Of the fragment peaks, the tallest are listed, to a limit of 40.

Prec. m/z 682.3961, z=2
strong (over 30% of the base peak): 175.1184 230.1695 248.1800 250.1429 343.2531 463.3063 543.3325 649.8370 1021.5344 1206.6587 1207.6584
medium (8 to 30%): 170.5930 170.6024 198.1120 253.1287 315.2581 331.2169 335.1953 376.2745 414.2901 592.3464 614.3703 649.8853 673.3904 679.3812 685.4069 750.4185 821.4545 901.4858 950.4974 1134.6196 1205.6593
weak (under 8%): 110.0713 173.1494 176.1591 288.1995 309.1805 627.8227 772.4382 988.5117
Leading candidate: (+229.16)-LAEAASESK(+229.16) [firm, 99%]
Molecular formula: C53[13C]8H104N12[15N]2O20 | Calculated mass: 1362.7760 Da | Intensity explained: 53% | Bonds covered: 8 of 8 | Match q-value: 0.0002 | Protein match: Chaperone protein HtpG (htpG, A0ABX6NKX9) | Residues whose order the peaks leave open: none
Interpreted peaks: 230.1695 = cleaved tag | 315.2581 = a1+ | 343.2531 = b1+ | 376.2745 = y1+ | 414.2901 = b2+ | 463.3063 = y2+ | 543.3325 = b3+ | 592.3464 = y3+ | 614.3703 = b4+ | 673.3904 = precursor-H2O++ | 679.3812 = y4+ | 685.4069 = b5+ | 750.4185 = y5+ | 772.4382 = b6+ | 821.4545 = y6+ | 901.4858 = b7+ | 950.4974 = y7+ | 988.5117 = b8+ | 1021.5344 = y8+

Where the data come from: The specimen is from Oceanidesulfovibrio marinus. The sample: run type: fraction series; strain: CS1; material: cells. Protease for the digest: trypsin. Precursors were fragmented using HCD; instrument: Q Exactive Plus.